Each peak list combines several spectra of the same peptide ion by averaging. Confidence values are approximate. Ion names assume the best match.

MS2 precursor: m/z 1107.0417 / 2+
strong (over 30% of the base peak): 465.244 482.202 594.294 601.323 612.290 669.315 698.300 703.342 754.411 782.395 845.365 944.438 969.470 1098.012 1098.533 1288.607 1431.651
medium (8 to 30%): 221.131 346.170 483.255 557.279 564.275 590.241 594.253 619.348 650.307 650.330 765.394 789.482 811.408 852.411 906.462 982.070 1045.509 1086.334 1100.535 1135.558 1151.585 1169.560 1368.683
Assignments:
mz,ion
346.170,b3-H2O
612.290,b5
669.315,b6
698.300,y6
754.411,a7
782.395,b7
845.365,y7
944.438,y8
1098.012,precursor-H2O²⁺
1368.683,b13
1431.651,y13
Candidate: LYSFTGIGSLETVFASYSDR (high)
PTMs: none
Cleavages seen: 6 of 19
Order taken from the database: L1-T5, G8-T12, A15-R20

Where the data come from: The sample was sourced from Zea mays. Fragment ions were generated by CID.